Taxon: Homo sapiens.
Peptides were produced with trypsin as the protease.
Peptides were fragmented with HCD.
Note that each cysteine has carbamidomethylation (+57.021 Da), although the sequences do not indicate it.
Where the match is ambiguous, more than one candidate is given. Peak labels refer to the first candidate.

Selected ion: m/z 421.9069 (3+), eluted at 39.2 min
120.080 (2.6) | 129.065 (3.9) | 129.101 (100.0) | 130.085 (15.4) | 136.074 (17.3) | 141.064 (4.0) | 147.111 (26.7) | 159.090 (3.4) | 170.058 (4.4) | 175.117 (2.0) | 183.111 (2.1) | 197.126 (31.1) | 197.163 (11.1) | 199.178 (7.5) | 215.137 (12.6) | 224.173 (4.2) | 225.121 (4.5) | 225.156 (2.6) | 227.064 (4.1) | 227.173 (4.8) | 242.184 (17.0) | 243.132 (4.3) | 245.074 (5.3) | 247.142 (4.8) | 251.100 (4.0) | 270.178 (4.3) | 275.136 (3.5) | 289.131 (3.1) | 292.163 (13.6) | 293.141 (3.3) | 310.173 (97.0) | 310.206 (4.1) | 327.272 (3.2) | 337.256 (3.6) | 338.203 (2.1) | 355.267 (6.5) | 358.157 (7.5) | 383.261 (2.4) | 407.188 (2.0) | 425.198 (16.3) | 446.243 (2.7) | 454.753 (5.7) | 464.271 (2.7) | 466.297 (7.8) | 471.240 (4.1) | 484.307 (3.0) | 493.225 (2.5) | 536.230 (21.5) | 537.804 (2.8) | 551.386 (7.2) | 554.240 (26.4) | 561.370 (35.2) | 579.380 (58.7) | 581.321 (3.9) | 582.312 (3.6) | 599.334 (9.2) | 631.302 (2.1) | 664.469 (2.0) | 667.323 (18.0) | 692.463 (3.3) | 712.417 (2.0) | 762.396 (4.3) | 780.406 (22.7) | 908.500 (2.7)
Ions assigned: 147.111 is y_1, 310.173 is y_2, 425.198 is y_3, 554.240 is y_4, 667.323 is y_5, 780.406 is y_6, 908.500 is y_7, 454.753 is y_7(2+), 484.307 is b_3, 129.101 is y_1-H2O, 130.085 is y_1-NH3, 292.163 is y_2-H2O, 407.188 is y_3-H2O, 536.230 is y_4-H2O, 762.396 is y_6-H2O, 446.243 is y_7-NH3(2+), 338.203 is b_2-H2O, 466.297 is b_3-H2O, 579.380 is b_4-H2O, 692.463 is b_5-H2O, 199.178 is internal LL-CO, 215.137 is internal LE-CO, 225.121 is internal LE-H2O, 227.064 is internal ED-H2O, 227.173 is internal LL, 242.184 is internal KL, 243.132 is internal LE, 245.074 is internal ED, 355.267 is internal KLL, 358.157 is internal LED, 471.240 is internal LLED, 136.074 is Imm-Y
Assignment: (+43.01)-RRKLLEDYK, probability 99%
PTMs: carbamylation on the N-terminus | Calculated monoisotopic mass: 1262.7095 Da | Precursor error: -8.4 ppm | Intensity explained: 75% | Bonds covered: 7 of 8 | Source protein: Bifunctional arginine demethylase and lysyl-hydroxylase JMJD6 (JMJD6, Q6NYC1) | Neutral mass: 1262.699 Da